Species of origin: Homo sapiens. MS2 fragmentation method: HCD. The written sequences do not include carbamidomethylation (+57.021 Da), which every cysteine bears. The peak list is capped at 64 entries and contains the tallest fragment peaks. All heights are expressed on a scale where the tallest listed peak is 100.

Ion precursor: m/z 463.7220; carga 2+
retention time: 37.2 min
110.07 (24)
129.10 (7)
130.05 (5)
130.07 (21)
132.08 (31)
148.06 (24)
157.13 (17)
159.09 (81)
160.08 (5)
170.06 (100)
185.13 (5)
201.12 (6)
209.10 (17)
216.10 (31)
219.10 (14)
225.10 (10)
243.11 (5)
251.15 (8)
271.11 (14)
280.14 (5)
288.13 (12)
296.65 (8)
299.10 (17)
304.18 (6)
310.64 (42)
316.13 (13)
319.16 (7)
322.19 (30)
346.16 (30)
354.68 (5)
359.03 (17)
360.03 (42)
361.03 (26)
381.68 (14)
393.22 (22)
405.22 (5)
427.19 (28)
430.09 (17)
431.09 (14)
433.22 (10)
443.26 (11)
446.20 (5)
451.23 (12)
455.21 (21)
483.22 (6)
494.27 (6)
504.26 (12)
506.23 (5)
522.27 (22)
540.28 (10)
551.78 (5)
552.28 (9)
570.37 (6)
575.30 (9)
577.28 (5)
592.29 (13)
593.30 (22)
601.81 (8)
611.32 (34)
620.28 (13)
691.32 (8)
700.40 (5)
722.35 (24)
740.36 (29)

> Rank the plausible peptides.
WEALHAAE (high, 99%)

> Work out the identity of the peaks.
[(110.07, "imm H"), (130.05, "y1-H2O+"), (148.06, "y1+"), (159.09, "imm W"), (219.10, "y2+"), (280.14, "internal HAA"), (288.13, "a2+"), (316.13, "b2+"), (319.16, "b5++"), (322.19, "internal ALH"), (354.68, "b6++"), (393.22, "internal ALHA"), (427.19, "y4+"), (451.23, "internal EALH"), (455.21, "parent-NH3++"), (522.27, "y5-H2O+"), (540.28, "y5+"), (593.30, "y6-H2O+"), (611.32, "y6+"), (722.35, "y7-H2O+"), (740.36, "y7+")]

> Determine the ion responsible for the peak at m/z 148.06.
Ion y1+ is the peak at m/z 148.06: the last residue (E), charge 1+.

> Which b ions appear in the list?
b2, b5 and b6.

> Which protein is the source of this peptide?
Holocytochrome c-type synthase (HCCS, P53701), residues 168 to 175.